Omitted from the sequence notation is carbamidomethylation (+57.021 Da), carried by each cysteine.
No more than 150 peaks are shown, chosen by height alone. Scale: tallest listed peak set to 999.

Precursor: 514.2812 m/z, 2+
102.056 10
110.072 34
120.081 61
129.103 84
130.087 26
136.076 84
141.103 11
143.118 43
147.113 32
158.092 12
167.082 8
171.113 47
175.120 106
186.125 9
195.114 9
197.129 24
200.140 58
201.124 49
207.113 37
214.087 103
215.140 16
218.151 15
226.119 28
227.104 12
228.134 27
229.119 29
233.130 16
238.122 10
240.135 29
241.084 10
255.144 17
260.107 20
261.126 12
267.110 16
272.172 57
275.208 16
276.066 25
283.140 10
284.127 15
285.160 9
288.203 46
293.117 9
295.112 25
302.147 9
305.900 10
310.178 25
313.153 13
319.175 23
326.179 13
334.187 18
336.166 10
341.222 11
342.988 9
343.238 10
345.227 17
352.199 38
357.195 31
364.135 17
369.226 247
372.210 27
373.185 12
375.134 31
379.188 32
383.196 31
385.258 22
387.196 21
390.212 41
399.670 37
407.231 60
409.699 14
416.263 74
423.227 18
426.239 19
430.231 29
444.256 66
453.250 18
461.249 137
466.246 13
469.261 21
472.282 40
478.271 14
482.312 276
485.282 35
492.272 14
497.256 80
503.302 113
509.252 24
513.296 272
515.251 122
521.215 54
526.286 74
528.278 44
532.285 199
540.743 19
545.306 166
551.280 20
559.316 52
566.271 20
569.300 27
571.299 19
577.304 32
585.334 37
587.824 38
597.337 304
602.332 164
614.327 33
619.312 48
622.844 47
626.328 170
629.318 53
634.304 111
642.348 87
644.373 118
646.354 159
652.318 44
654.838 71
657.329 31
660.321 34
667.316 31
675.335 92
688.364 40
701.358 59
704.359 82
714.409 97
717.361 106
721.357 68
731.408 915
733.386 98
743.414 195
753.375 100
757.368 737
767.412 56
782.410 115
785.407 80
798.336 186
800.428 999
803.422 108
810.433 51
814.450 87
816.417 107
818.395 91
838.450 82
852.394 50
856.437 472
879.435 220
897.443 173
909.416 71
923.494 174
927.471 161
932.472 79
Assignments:
175.120	y(1)
272.172	y(2)
385.258	y(3)
642.348	y(5)
743.414	y(6)
372.210	y(6)^2
800.428	y(7)
228.134	b(2)
285.160	b(3)
158.092	y(1)-17
255.144	y(2)-17
782.410	y(7)-18
200.140	a(2)
102.056	imm(E)
Peptide: NLGTEQLPR
Assignment confidence: likely, 75%
Measured neutral mass: 1026.548 Da

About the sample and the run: The study's record names Homo sapiens and Toxoplasma gondii RH. Sample details: strain: RH AP2XII-1 mAID / AP2XI-2 mAID; material: infected human foreskin fibroblast cells; genotype: AP2XII-1 and AP2XI-2 conditional double knockdown (auxin-inducible degron); treatment: indole-3-acetic acid (AP2 depletion); time: 48 h; medium: DMEM with 10% fetal bovine serum. enzyme=trypsin. The instrument used was Q Exactive HF.